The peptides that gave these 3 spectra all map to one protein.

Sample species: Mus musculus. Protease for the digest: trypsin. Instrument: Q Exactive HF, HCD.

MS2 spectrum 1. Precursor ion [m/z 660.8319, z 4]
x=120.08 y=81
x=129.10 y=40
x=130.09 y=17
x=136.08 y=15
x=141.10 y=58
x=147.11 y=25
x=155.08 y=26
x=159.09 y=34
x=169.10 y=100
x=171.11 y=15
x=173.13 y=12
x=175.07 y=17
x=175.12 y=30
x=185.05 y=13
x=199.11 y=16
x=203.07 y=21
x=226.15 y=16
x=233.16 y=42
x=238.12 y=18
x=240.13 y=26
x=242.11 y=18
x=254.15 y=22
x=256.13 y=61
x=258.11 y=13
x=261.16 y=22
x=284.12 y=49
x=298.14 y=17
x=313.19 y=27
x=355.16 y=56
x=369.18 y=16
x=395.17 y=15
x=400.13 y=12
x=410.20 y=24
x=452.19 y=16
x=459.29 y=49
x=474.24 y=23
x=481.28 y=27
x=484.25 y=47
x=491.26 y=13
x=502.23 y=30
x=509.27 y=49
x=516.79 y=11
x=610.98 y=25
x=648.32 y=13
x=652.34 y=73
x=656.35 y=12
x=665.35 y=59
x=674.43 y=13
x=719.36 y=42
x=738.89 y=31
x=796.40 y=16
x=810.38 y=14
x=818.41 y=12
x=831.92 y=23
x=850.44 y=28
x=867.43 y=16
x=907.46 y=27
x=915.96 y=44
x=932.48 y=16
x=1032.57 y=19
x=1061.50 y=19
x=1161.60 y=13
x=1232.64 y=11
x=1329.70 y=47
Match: DSVPASPGVPAADFPAETEQSKPSKK
Probability correct: 99%
Runners-up: none in contention
Marked peaks: {"Imm-F": 120.08, "y1-H2O": 129.10, "y1-NH3": 130.09, "y1": 147.11, "a2": 175.07, "b2-H2O": 185.05, "b2": 203.07, "internal-PAS-H2O": 238.12, "internal-PAA": 240.13, "internal-SPG": 242.11, "internal-PGV": 254.15, "internal-PAS": 256.13, "internal-AAD": 258.11, "b3-H2O": 284.12, "internal-PAE": 298.14, "internal-SKP": 313.19, "internal-PAAD": 355.16, "internal-PASPG": 410.20, "y4": 459.29, "internal-PAADF": 502.23, "internal-PASPGV": 509.27, "y9 2+": 516.79, "y17 3+": 610.98, "y12-H2O 2+": 656.35, "y12 2+": 665.35, "y13 2+": 738.89, "y14 2+": 796.40, "y15 2+": 831.92, "y16 2+": 867.43, "y17 2+": 915.96, "y9": 1032.57, "y10": 1161.60, "y11": 1232.64, "y12": 1329.70}

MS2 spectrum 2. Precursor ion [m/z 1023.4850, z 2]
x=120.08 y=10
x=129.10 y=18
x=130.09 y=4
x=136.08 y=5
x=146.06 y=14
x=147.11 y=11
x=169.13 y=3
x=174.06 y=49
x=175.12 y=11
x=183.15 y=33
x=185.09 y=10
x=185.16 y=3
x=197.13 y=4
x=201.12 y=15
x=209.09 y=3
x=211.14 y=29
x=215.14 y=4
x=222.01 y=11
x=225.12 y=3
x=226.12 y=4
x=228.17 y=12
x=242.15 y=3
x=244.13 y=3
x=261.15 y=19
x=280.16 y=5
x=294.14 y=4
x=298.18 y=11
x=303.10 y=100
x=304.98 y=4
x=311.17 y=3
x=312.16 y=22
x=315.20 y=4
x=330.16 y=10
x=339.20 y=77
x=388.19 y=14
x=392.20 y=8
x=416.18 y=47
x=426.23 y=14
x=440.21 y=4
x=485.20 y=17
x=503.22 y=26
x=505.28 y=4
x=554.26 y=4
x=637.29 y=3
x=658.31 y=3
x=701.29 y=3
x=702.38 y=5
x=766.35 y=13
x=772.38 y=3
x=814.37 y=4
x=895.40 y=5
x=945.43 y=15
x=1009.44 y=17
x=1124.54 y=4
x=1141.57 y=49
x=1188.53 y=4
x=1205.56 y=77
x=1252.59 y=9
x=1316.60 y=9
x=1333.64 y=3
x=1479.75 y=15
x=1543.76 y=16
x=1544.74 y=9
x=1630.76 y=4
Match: (+42.01)-MELSPLQPVNENM(+15.99)LMNK
Probability correct: 99%
Runners-up: none in contention
Marked peaks: {"y1-H2O": 129.10, "y1-NH3": 130.09, "a1": 146.06, "y1": 147.11, "internal-PV-CO": 169.13, "b1": 174.06, "internal-PL-CO": 183.15, "internal-SP": 185.09, "internal-PV": 197.13, "internal-LS": 201.12, "internal-PL": 211.14, "internal-QP": 226.12, "internal-LQ": 242.15, "y2-NH3": 244.13, "y2": 261.15, "internal-LSP-H2O": 280.16, "internal-LSP": 298.18, "b2": 303.10, "internal-PVN": 311.17, "internal-ELS-H2O": 312.16, "internal-ELS": 330.16, "internal-PLQ": 339.20, "a3": 388.19, "y3": 392.20, "b3": 416.18, "internal-SPLQ": 426.23, "internal-PVNE": 440.21, "b4-H2O": 485.20, "b4": 503.22, "y4": 505.28, "internal-PVNEN": 554.26, "y11-H2O 2+": 658.31, "internal-PVNENM(+15.99)": 701.29, "y6": 766.35, "y13 2+": 772.38, "y7": 895.40, "y8": 1009.44, "y10-CH4SO": 1141.57, "y10-NH3": 1188.53, "y10": 1205.56, "y11-NH3": 1316.60, "y11": 1333.64, "y13-CH4SO": 1479.75, "y13": 1543.76}

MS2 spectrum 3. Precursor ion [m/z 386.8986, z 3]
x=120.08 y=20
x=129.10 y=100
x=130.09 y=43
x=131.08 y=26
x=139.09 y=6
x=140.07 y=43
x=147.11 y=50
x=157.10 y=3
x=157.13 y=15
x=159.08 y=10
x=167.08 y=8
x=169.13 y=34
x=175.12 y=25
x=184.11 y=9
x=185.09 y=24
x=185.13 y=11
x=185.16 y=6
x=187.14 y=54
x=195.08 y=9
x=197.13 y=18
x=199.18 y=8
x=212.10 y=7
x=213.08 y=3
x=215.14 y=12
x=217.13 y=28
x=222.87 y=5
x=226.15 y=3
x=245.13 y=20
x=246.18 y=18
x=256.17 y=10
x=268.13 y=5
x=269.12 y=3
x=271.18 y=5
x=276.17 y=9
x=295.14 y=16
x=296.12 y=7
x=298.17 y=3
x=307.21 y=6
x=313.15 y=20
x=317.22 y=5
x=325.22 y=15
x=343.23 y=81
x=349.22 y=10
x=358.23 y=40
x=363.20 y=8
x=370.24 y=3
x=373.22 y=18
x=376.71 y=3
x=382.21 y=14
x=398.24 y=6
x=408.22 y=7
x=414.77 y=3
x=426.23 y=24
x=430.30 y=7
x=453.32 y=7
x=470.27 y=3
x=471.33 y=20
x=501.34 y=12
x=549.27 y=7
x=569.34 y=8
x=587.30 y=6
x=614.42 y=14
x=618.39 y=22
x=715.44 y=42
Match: QTTLPFKPVK
Probability correct: 99%
Runners-up: none in contention
Marked peaks: {"Imm-F": 120.08, "y1-H2O": 129.10, "y1-NH3": 130.09, "y1": 147.11, "b2-H2O": 212.10, "b2-NH3": 213.08, "y2": 246.18, "b3-H2O": 313.15, "y3-H2O": 325.22, "y3": 343.23, "y6 2+": 358.23, "internal-PFK": 373.22, "y7 2+": 414.77, "b4-H2O": 426.23, "y4-H2O": 453.32, "internal-PFKP": 470.27, "y4": 471.33, "internal-PFKPV": 569.34, "y5": 618.39, "y6": 715.44}

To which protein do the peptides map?
DNA topoisomerase 2-alpha (Top2a, Q01320).